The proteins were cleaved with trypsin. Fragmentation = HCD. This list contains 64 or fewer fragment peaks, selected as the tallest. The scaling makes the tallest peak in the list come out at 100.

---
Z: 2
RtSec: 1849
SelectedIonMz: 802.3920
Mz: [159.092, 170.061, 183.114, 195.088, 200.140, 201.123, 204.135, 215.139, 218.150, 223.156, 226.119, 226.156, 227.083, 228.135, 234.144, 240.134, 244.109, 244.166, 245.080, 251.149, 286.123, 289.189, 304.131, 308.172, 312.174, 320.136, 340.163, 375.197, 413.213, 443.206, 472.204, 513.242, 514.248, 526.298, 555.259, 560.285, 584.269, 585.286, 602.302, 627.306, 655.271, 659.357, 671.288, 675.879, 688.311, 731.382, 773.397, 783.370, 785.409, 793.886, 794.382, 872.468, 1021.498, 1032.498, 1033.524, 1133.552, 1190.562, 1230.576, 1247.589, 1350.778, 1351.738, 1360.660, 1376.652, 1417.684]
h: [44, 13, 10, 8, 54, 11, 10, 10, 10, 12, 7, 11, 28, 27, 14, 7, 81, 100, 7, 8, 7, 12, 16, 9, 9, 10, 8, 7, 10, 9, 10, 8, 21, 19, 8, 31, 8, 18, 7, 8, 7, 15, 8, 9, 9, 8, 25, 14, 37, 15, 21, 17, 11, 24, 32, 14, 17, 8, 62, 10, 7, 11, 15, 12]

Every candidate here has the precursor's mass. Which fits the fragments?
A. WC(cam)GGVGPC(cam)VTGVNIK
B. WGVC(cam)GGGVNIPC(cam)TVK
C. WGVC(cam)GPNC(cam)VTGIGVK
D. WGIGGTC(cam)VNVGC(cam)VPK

Pick D, WGIGGTC(cam)VNVGC(cam)VPK. Totals of matched b and y ions: 1 for A, 3 for B, 3 for C and 12 for D.

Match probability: 99%
Fragment annotation: 159.092 -> Imm-W | 226.156 -> y2-H2O | 228.135 -> int(GIG) | 244.109 -> b2 | 244.166 -> y2 | 560.285 -> y5 | 659.357 -> y6 | 773.397 -> y7 | 793.886 -> parent-NH3 2+ | 794.382 -> parent-NH3 2+ iso1 | 872.468 -> y8 | 1032.498 -> y9 | 1133.552 -> y10 | 1190.562 -> y11 | 1230.576 -> y12-NH3 | 1247.589 -> y12 | 1360.660 -> y13 | 1417.684 -> y14